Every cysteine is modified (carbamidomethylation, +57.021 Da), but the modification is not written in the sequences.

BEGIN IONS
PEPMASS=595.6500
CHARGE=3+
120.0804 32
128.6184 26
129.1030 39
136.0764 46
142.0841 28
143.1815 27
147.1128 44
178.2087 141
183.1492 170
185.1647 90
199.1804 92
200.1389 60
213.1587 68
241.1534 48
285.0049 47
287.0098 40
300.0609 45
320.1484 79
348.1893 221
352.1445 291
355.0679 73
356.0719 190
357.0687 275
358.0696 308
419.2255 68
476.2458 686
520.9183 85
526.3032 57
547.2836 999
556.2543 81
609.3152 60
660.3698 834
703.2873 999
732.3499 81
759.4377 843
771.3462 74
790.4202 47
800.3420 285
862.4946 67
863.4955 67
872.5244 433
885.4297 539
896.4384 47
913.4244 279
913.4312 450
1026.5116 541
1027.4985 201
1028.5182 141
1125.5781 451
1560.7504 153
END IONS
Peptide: AAEHFM(+15.99)PLIVIAGAGGSK
Est. probability: 99%
Mods: oxidation on M6
Theoretical neutral mass: 1783.9291 Da
Precursor mass error: -0.5 ppm
Matched intensity: 71%
Backbone bonds with an ion: 11 of 17
Fragment ions: immonium F = 120.08, y1-H2O = 129.10, y1 = 147.11, int(IV-CO) = 185.16, int(IV) = 213.16, y4 = 348.19, b6 2+ = 352.14, y5 = 419.23, y6 = 476.25, y7 = 547.28, b5 = 556.25, y8 = 660.37, b6 = 703.29, y9 = 759.44, b7 = 800.34, y10 = 872.52, a8 = 885.43, b8 = 913.42, b9 = 1026.51, b10 = 1125.58

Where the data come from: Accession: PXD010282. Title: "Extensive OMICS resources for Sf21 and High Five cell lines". Species listed for the study: Spodoptera frugiperda and Trichoplusia ni. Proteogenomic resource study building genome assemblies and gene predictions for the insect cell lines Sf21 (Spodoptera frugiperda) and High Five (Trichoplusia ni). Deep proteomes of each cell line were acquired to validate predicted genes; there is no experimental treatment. Experimental condition: strain: High Five; material: cells; extract: tryptic peptides, high pH reversed-phase prefractionated; method: MaxQuant Andromeda peak list, HCD FTMS. Protease: trypsin. Fragment peaks have been charge-reduced to 1+ wherever their charge could be determined.